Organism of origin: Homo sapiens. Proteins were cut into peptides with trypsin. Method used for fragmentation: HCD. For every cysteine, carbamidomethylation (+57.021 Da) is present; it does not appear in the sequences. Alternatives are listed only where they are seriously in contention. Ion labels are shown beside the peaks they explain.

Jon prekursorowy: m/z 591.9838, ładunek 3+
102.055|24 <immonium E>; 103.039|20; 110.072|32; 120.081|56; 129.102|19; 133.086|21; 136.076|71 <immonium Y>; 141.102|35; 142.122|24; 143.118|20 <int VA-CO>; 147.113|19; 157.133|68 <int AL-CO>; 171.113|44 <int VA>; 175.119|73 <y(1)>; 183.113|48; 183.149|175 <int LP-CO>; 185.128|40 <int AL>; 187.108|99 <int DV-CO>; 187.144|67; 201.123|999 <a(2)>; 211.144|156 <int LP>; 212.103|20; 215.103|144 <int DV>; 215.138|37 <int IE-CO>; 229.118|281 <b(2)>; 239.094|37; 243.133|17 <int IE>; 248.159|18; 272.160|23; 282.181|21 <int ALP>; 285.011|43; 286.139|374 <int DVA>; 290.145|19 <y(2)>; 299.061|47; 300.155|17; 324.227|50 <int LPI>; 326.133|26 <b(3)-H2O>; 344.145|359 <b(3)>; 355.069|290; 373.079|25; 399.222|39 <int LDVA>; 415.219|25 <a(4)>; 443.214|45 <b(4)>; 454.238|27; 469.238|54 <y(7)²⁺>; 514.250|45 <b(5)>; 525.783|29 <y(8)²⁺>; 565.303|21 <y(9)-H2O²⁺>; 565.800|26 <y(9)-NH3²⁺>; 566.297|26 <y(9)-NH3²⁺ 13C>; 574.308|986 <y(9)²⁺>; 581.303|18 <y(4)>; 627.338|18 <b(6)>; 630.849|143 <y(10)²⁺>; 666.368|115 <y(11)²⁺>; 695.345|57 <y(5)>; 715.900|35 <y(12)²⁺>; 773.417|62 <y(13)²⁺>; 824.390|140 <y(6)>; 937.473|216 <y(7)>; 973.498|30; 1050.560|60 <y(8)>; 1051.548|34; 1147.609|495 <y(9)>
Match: DLDVALPIIENYKDR - very high, 99%
Modified residues: none | Source protein: Deoxyribonuclease TATDN3 (TATDN3, Q17R31) | Location: 87-101 | Taxon: Homo sapiens | Order not fixed by the main ion series: D1-L2, Y12-K13